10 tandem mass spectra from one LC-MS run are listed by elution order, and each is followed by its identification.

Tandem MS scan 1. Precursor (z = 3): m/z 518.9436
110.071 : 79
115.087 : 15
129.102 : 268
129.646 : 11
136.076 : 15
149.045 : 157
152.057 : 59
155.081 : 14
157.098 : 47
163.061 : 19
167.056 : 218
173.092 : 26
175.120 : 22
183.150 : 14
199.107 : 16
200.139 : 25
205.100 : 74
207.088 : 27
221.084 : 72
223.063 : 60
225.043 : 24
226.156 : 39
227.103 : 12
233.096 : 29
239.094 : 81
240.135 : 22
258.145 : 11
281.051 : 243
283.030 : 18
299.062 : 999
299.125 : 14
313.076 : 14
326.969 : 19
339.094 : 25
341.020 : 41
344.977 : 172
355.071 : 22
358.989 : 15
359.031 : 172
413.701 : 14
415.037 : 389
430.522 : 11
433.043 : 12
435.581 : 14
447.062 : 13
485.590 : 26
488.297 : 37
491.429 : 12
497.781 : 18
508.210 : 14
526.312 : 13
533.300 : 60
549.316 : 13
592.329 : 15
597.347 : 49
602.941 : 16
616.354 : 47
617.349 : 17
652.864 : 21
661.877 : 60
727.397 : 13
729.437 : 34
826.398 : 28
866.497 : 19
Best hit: TMEKAGAHLQGGAKR
Confidence: 0.90
Alternatives: none
Mods: none
Calculated monoisotopic mass: 1553.8096 Da
Mass error: -0.4 ppm
Cleavages seen: 10 of 14
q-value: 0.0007
Source protein: Glyceraldehyde-3-phosphate dehydrogenase (GAPDH, P04406)
Location: 104-118
Fragment annotation:
110.071: imm. H
175.120: y1
205.100: a2
233.096: b2
413.701: b8++
488.297: y5
497.781: y10++
533.300: y11++
597.347: y12++
616.354: y6
652.864: y13-H2O++
661.877: y13++
727.397: y14++
729.437: y7
826.398: b8
866.497: y8

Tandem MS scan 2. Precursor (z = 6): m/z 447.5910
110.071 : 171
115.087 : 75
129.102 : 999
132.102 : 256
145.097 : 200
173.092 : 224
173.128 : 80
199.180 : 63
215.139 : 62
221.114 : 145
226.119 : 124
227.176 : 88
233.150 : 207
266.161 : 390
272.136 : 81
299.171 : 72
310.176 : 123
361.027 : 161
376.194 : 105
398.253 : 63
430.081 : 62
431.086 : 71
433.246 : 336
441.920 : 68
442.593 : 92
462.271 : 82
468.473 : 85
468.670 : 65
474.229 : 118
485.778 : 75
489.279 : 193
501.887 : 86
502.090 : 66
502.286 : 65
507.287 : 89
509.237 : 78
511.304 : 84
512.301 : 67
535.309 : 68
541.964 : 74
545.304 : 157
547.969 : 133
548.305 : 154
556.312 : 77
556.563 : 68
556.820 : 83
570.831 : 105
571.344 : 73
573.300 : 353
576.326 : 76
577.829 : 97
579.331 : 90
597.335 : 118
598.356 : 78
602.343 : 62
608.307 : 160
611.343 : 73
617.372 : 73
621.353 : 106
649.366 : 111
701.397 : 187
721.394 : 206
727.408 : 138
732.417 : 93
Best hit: RDTTVKPGAKKDTKDSRPKLPQTL
Confidence: 0.90
Alternatives: none
Mods: none
Calculated monoisotopic mass: 2679.5032 Da
Mass error: -0.3 ppm
Cleavages seen: 10 of 23
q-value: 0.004
Source protein: Anterior gradient protein 2 homolog (AGR2, O95994)
Location: 21-44
Fragment annotation:
132.102: y1
215.139: y2-H2O
226.119: int(PGA)
233.150: y2
272.136: b2
433.246: b12+++
474.229: b4
545.304: a5
547.969: b15+++
548.305: b15+++ iso1
571.344: y5
573.300: b5
577.829: y10++
597.335: int(PGAKKD)
649.366: b12++
701.397: b6

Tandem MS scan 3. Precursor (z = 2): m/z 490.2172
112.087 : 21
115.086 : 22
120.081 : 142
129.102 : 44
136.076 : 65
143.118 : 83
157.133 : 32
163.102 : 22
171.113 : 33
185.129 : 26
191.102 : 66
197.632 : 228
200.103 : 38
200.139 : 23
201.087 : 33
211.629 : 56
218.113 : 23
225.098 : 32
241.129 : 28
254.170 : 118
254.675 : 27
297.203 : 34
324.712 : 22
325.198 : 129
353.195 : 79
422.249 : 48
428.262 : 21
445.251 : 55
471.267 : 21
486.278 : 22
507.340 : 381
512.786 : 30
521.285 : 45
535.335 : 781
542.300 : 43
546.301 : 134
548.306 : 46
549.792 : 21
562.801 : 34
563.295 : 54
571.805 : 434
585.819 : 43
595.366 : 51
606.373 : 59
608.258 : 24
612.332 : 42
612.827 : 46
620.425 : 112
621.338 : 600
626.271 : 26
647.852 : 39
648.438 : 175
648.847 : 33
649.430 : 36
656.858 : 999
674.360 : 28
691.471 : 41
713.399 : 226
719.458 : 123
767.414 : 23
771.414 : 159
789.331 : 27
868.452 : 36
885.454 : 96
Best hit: SHAGSWYTA
Confidence: 0.85
Alternatives: another sequence or form [0.15]
Mods: none
Calculated monoisotopic mass: 978.4195 Da
Mass error: +0.3 ppm
Cleavages seen: 3 of 8
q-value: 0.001
Source protein: Protein MEMO1 (MEMO1, Q9Y316)
Location: 11-19
Fragment annotation:
136.076: imm. Y
191.102: y2
225.098: b2
608.258: b6-H2O
626.271: b6
789.331: b7
Likely interfering peptide: PRAPIIAVTRNPQTARQA/4 at m/z 490.79, with y2 218.113, b3 325.198, b4 422.249, y4 445.251, b5 535.335, y5 546.301, y6 674.360, b7 719.458, y7 771.414, y8 885.454

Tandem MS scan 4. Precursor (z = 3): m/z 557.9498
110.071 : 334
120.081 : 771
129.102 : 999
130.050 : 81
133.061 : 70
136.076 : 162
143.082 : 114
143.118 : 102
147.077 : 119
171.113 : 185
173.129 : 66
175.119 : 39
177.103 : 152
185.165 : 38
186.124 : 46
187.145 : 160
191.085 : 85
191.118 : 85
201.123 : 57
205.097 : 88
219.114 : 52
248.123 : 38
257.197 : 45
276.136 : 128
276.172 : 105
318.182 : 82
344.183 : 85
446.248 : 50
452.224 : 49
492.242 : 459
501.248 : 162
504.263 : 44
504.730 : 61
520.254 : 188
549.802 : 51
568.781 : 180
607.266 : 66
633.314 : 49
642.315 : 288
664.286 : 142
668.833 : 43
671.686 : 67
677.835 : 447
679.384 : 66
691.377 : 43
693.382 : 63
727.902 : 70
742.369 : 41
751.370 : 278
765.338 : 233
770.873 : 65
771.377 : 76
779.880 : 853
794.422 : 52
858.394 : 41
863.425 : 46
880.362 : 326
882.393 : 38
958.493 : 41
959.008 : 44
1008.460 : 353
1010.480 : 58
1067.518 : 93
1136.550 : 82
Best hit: LGFAFKKDTGDTRES
Confidence: 0.99
Alternatives: none
Mods: none
Calculated monoisotopic mass: 1670.8264 Da
Mass error: +0.7 ppm
Cleavages seen: 11 of 14
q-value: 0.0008
Source protein: UDP-glucose 6-dehydrogenase (UGDH, O60701)
Location: 334-348
Fragment annotation:
120.081: imm. F
143.118: a2
171.113: b2
177.103: int(GF-CO)
191.118: int(FA-CO)
205.097: int(GF)
219.114: int(FA)
257.197: int(KK)
276.136: int(GFA)
276.172: int(FK)
318.182: b3
452.224: y12+++
492.242: y4
501.248: y13+++
504.730: y9++
520.254: y14+++
568.781: y10++
607.266: y5
633.314: y11-H2O++
642.315: y11++
664.286: y6
668.833: y12-H2O++
677.835: y12++
742.369: y13-H2O++
751.370: y13++
765.338: y7
770.873: y14-H2O++
771.377: y14-H2O++ iso1
779.880: y14++
880.362: y8
1008.460: y9
1136.550: y10

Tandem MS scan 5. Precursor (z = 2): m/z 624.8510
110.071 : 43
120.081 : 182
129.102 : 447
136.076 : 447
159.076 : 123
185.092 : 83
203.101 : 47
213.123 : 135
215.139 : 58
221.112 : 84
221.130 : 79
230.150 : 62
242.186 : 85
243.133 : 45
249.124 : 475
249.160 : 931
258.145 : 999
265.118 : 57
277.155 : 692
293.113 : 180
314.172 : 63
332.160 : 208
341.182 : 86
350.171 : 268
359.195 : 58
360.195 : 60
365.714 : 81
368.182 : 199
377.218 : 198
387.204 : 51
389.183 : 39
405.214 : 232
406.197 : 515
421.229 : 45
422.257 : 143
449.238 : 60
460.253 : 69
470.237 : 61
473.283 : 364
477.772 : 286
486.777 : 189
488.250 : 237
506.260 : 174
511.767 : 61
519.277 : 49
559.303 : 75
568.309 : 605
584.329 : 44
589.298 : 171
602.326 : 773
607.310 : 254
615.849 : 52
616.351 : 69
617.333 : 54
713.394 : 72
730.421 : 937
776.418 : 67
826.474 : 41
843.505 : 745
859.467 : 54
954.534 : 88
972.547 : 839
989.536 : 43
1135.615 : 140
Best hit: LYELKEGRQI
Confidence: 0.99
Alternatives: none
Mods: none
Calculated monoisotopic mass: 1247.6874 Da
Mass error: +0.0 ppm
Cleavages seen: 8 of 9
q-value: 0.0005
Source protein: Proteasome subunit beta type-3 (PSMB3, P49720)
Location: 73-82
Fragment annotation:
136.076: imm. Y
230.150: int(KE-CO)
242.186: int(LK)
243.133: y2-NH3
249.160: a2
258.145: int(KE)
265.118: int(YE-CO)
277.155: b2
293.113: int(YE)
365.714: y6++
406.197: b3
422.257: y7++
473.283: y4
477.772: y8-H2O++
486.777: y8++
519.277: b4
559.303: b9++
568.309: y9++
602.326: y5
615.849: parent-H2O++
616.351: parent-H2O++ iso1
713.394: y6-NH3
730.421: y6
776.418: b6
826.474: y7-NH3
843.505: y7
954.534: y8-H2O
972.547: y8
989.536: b8
1135.615: y9

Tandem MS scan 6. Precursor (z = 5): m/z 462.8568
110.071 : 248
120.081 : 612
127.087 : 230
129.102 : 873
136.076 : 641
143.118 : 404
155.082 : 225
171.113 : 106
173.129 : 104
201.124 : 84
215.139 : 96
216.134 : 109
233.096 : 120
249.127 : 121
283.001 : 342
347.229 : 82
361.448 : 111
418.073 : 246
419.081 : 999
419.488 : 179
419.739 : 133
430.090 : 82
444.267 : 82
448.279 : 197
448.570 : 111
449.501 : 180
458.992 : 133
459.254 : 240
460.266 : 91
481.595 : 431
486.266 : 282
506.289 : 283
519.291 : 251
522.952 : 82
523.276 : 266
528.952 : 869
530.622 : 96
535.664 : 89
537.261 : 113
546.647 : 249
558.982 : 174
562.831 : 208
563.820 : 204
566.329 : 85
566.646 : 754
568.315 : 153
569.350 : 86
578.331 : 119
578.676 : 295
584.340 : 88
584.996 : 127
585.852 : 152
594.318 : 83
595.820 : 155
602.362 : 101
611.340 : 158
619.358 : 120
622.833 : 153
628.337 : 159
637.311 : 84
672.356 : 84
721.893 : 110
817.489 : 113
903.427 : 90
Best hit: GILKKGDECELLGHSKNIRTV
Confidence: 0.90
Alternatives: none
Mods: none
Calculated monoisotopic mass: 2309.2525 Da
Mass error: -2.1 ppm
Cleavages seen: 5 of 20
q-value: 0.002
Source protein: Elongation factor Tu, mitochondrial (TUFM, P49411)
Location: 285-305
Fragment annotation:
110.071: imm. H
143.118: a2
171.113: b2
201.124: y2-H2O
459.254: parent-H2O^5
506.289: y9++
562.831: y10++
602.362: y5
817.489: y7

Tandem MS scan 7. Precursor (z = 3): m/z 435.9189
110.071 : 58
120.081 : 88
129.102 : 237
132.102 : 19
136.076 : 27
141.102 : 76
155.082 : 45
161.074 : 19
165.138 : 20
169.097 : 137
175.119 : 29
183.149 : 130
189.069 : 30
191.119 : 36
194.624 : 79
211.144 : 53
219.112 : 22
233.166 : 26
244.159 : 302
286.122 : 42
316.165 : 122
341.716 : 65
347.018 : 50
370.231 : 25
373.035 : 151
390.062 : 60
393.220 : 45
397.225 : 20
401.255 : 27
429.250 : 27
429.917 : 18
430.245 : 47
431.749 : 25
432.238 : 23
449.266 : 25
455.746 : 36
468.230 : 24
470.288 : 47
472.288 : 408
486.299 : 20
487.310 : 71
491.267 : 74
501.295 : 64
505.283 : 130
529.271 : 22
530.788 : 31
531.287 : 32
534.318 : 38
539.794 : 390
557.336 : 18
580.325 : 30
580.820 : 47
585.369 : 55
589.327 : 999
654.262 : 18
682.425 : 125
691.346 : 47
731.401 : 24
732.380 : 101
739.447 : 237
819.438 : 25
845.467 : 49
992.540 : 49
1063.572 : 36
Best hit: KPAFIFDGRRV
Confidence: 0.99
Alternatives: none
Mods: none
Calculated monoisotopic mass: 1304.7353 Da
Mass error: -0.4 ppm
Cleavages seen: 4 of 10
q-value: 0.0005
Source protein: UDP-glucose 6-dehydrogenase (UGDH, O60701)
Location: 434-444
Fragment annotation:
120.081: imm. F
244.159: y4++
316.165: int(PAF)
370.231: int(GRR)
393.220: y10+++
429.250: int(PAFI)
429.917: parent-H2O+++
430.245: parent-NH3+++
431.749: y7++
470.288: y4-NH3
487.310: y4
505.283: y8++
580.325: y10-H2O++
580.820: y10-NH3++
589.327: y10++
691.346: int(PAFIFD)
731.401: y6-H2O
732.380: y6-NH3
819.438: b7
845.467: y7-NH3
992.540: y8-NH3
1063.572: y9-NH3

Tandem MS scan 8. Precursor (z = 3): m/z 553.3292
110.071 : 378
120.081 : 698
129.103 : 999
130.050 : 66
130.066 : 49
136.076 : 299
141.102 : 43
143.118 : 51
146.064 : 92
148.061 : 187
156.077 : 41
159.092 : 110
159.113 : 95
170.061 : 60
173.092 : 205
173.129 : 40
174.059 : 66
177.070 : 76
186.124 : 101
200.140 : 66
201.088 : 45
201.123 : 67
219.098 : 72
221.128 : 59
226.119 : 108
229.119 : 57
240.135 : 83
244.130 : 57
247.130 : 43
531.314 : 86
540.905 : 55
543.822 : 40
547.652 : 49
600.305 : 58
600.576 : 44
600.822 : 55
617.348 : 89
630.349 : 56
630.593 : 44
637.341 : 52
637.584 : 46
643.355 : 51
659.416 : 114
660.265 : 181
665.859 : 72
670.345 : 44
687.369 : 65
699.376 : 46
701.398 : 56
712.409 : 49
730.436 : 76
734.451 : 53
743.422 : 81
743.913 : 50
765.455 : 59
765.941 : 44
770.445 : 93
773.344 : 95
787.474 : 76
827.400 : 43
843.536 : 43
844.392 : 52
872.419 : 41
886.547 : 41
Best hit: KKEETAKLIEKLDI
Confidence: 0.90
Alternatives: none
Mods: none
Calculated monoisotopic mass: 1656.9662 Da
Mass error: -0.3 ppm
Cleavages seen: 5 of 13
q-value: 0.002
Source protein: Elongation factor 2 (EEF2, P13639)
Location: 308-321
Fragment annotation:
129.103: b2++
229.119: y2-H2O
247.130: y2
547.652: parent-NH3+++
617.348: y5
670.345: b6-NH3
687.369: b6
701.398: y12++
730.436: y6

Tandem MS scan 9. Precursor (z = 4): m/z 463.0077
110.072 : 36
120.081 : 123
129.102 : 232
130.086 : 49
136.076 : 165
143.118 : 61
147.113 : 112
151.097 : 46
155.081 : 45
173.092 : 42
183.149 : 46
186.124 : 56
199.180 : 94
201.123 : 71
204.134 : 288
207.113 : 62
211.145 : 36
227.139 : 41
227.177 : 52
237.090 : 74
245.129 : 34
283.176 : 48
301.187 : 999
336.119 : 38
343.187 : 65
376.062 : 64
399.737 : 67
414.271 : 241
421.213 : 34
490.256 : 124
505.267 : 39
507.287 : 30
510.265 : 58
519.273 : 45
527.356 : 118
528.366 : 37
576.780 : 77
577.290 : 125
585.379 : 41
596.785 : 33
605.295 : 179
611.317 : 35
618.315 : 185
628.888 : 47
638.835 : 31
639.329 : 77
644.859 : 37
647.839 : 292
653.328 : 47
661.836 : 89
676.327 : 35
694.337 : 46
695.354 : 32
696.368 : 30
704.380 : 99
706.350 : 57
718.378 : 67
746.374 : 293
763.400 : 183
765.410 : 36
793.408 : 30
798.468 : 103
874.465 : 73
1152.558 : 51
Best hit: RWFQQKYDGIILPGK
Confidence: 0.99
Alternatives: none
Mods: none
Calculated monoisotopic mass: 1848.0046 Da
Mass error: -1.6 ppm
Cleavages seen: 13 of 14
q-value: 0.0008
Source protein: Large ribosomal subunit protein uL5 (RPL11, P62913)
Location: 164-178
Fragment annotation:
120.081: imm. F
129.102: y1-H2O
130.086: y1-NH3
136.076: imm. Y
147.113: y1
151.097: y3++
155.081: int(PG)
183.149: int(LP-CO)
186.124: y2-H2O
199.180: int(II-CO)
204.134: y2
211.145: int(LP)
227.177: int(II)
283.176: y3-H2O
301.187: y3
336.119: int(YDG)
343.187: b2
414.271: y4
490.256: b3
510.265: b7-H2O++
519.273: b7++
527.356: y5
576.780: b8++
596.785: b9-NH3++
605.295: b9++
618.315: b4
653.328: b10-NH3++
661.836: b10++
718.378: b11++
746.374: b5
874.465: b6
1152.558: b8

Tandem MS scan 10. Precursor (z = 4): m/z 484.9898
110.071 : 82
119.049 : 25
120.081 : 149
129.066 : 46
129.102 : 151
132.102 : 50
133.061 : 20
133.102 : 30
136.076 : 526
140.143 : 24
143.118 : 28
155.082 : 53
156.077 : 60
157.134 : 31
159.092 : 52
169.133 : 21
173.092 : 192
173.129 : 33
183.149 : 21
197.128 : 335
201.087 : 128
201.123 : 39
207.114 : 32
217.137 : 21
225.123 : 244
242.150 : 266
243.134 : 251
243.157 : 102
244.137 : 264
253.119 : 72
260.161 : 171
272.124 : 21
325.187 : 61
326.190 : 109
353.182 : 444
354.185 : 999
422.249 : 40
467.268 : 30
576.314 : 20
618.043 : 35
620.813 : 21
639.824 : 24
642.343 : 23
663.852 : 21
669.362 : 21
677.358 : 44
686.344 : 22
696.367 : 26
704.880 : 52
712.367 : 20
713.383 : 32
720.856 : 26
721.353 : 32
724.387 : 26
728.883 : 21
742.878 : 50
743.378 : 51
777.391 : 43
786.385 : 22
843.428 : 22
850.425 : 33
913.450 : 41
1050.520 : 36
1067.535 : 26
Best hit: AEAWARLDHKFDLMYA
Confidence: 0.90
Alternatives: none
Mods: none
Calculated monoisotopic mass: 1935.9302 Da
Mass error: -0.0 ppm
Cleavages seen: 7 of 15
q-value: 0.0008
Fragment annotation:
110.071: imm. H
120.081: imm. F
136.076: imm. Y
159.092: imm. W
173.092: a2
201.087: b2
253.119: y2
272.124: b3
720.856: b12++
721.353: b12++ iso1
777.391: b13++
913.450: b8
1050.520: b9

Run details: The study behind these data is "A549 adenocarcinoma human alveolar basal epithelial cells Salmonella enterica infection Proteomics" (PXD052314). Organisms in this study: Escherichia coli and Homo sapiens. Conditions of this sample: strain: A549; material: cells. Digestion protocol: none (no protease). Measured on Orbitrap Exploris 480 (HCD).